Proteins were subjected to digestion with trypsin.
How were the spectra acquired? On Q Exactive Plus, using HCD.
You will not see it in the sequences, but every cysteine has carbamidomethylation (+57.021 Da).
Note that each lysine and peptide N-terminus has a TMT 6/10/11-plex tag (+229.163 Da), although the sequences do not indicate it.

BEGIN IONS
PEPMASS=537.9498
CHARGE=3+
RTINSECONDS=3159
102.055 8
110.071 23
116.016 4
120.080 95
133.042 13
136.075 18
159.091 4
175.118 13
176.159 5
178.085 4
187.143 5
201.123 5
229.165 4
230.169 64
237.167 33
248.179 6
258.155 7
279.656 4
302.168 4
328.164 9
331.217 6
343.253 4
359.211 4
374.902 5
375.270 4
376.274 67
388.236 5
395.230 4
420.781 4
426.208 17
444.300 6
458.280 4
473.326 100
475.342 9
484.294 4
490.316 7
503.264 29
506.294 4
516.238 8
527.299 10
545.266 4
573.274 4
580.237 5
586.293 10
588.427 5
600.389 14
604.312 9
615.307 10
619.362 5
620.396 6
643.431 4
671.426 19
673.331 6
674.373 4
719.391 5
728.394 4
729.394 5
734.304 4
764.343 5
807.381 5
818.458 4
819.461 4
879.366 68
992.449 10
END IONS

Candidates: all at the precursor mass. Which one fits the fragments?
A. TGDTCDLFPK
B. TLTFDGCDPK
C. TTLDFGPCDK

Choice A (TGDTCDLFPK). The b and y ions that match come to 11 for A, 5 for B and 2 for C.

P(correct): 99%
Interpreted peaks:
immonium F 120.080
immonium C(cam) 133.042
tag ion 230.169
y2 2+ 237.167
b1 331.217
y1 376.274
b2 388.236
y2 473.326
b3 503.264
b4 604.312
y3 620.396
b5 764.343
b6 879.366
b7 992.449